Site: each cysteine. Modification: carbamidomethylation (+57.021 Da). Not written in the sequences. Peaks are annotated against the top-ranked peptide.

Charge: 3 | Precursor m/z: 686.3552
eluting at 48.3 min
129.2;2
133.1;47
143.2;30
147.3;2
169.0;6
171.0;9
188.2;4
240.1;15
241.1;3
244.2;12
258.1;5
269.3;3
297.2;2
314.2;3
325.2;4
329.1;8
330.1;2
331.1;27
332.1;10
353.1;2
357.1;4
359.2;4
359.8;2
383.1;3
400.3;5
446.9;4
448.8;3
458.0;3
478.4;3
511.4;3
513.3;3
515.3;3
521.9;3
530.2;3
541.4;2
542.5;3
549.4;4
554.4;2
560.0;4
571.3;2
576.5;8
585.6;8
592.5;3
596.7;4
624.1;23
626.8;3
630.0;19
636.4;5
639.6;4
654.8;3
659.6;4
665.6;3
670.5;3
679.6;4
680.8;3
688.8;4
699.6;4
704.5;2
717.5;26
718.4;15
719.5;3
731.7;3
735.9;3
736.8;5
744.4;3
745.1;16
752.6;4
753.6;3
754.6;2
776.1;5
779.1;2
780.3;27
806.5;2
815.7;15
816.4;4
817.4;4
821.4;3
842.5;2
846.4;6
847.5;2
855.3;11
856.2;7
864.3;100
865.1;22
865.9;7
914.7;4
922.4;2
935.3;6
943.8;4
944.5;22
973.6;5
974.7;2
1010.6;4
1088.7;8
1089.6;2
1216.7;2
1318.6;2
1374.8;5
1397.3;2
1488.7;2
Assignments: 143.2 (a2) | 171.0 (b2) | 244.2 (y2) | 331.1 (b3 or y3) | 478.4 (y4) | 549.4 (y5) | 576.5 (y17+++) | 630.0 (y18+++) | 717.5 (y7) | 718.4 (y7 isotope) | 744.4 (y14++) | 780.3 (y15++) | 815.7 (y16++) | 864.3 (y17++ or b17++) | 973.6 (y9) | 974.7 (y9 isotope) | 1088.7 (y10) | 1089.6 (y10 isotope) | 1216.7 (y11) | 1374.8 (y13)
Interpretation: GICPAALGTKDQQPAAFSPK (prob. 99%)
Modified residues: only the fixed ones
Molecular formula: C90H145N25O28S
Calculated monoisotopic mass: 2056.0412 Da
Matched intensity: 44%
Residues whose order the peaks leave open: G1-I2, G8-T9, P14-A15, F17-S18, P19-K20

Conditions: Taxon: Methylorubrum extorquens PA1. Proteins were proteolysed with trypsin. Fragment spectra were generated by HCD and measured on Orbitrap Fusion. Fragment tolerance: 0.5 m/z.